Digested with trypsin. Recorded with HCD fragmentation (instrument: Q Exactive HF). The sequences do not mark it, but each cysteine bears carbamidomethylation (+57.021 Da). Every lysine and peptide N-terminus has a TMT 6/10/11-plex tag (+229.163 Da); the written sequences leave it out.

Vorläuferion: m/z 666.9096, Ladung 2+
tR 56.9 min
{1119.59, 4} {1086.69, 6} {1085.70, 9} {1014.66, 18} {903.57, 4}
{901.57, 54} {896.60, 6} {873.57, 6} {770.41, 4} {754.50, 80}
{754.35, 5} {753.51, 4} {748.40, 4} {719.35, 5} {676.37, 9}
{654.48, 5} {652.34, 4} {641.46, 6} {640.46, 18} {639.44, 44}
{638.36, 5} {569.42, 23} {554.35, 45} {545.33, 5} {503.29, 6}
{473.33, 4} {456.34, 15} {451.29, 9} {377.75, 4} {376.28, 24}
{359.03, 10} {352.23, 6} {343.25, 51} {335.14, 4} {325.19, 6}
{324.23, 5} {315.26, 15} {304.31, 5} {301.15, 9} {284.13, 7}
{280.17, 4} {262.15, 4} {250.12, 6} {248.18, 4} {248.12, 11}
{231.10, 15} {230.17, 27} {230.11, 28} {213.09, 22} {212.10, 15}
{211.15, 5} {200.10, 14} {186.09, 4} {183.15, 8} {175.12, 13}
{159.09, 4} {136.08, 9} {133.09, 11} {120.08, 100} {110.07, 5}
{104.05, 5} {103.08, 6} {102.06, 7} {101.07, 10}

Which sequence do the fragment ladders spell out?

Precursor m/z = 666.9096, charge = 2+, neutral mass = 1331.805 Da.

b ladder as read from the N-terminus, with a proton (1.007) as the base:
b1 343.25: +342.24 = L/I with the terminal +229.16
b2 456.34: +113.09 = L/I
b3 569.42: +113.08 = L/I
b4 640.46: +71.04 = A
b5 754.50: +114.04 = N
b6 901.57: +147.07 = F
b7 1014.66: +113.09 = L/I
b8 1085.70: +71.04 = A
The whole peptide (MH+ - H2O) lies 229.10 above the last b ion, matching a mass that would fit Q + T

Putting the steps together: LLLANFLA<229.10>. This is not a full sequence. L stands for leucine or isoleucine, which have the same mass.

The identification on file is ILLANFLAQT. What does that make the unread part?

229.10: QT, 229.106 by calculation
Peptide mass: 1331.802 Da (calculated).

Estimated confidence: very high, 99%
Explained peaks:
| m/z | ion |
|---|---|
| 101.07 | immonium Q |
| 102.06 | y1-H2O+ |
| 120.08 | immonium F |
| 186.09 | AN internal |
| 200.10 | AQ internal |
| 230.11 | y2-H2O+ |
| 230.17 | cleaved tag |
| 231.10 | y2-NH3+ |
| 248.12 | y2+ |
| 301.15 | y3-H2O+ |
| 315.26 | a1+ |
| 343.25 | b1+ |
| 456.34 | b2+ |
| 569.42 | b3+ |
| 640.46 | b4+ |
| 754.50 | b5+ |
| 873.57 | a6+ |
| 901.57 | b6+ |
| 1014.66 | b7+ |
| 1085.70 | b8+ |